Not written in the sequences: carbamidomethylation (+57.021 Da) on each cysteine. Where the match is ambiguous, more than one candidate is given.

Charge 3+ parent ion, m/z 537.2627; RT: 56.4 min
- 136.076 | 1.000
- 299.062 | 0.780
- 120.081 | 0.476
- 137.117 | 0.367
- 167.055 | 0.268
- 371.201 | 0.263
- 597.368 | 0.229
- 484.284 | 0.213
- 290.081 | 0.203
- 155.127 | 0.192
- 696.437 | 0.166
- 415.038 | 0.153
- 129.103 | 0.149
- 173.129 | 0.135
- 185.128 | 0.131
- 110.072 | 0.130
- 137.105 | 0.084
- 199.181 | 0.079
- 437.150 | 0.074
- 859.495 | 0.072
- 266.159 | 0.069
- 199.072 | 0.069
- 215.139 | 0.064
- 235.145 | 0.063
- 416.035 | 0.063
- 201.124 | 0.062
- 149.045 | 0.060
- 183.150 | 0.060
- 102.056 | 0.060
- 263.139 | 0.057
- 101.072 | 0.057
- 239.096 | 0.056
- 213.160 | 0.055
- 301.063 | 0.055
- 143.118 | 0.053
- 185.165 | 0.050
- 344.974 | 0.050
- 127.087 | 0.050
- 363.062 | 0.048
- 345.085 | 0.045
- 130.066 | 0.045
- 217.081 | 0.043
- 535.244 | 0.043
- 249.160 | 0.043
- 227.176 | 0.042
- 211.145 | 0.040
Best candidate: CEFQDAYVLLSEK(+8.01) 0.99
Calculated mass: 1608.7585 Da; Precursor error: +4.8 ppm; Share of listed intensity explained: 62%; Protein: 60 kDa heat shock protein, mitochondrial (HSPD1, P10809); Residues: 237-249; Neutral mass: 1608.766 Da; Residues whose order the peaks leave open: C1-E2, Q4-A6, S11-E12
Assignments:
- Y immonium, 136.076
- F immonium, 120.081
- y1-H2O, 137.117
- y3, 371.201
- y5, 597.368
- y4, 484.284
- b2, 290.081
- y1, 155.127
- y6, 696.437
- LS-CO internal, 173.129
- LL-CO internal, 199.181
- b3, 437.150
- y7, 859.495
- y2-H2O, 266.159
- SE-H2O internal, 199.072
- YV-CO internal, 235.145
- LS internal, 201.124
- E immonium, 102.056
- YV internal, 263.139
- Q immonium, 101.072
- VL internal, 213.160
- VL-CO internal, 185.165
- SE internal, 217.081
- LL internal, 227.176

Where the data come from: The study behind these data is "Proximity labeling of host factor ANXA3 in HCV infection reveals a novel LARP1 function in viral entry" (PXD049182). SILAC-labeled Huh7.5 cells, biotin labeling, streptavidin pull-down of mixed light/heavy lysates, SDS-PAGE and in-gel trypsin digestion; nanoAcquity C18 60 min gradient, Q Exactive DDA top15 HCD. Sample details: organism: Homo sapiens; hepatitis C virus; strain: Huh7.5; material: cell lysate streptavidin pull-down; extract: biotinylated proteins, streptavidin enrichment, in-gel trypsin digest. The peptides result from digestion with trypsin. Spectra from Q Exactive, fragmentation method HCD.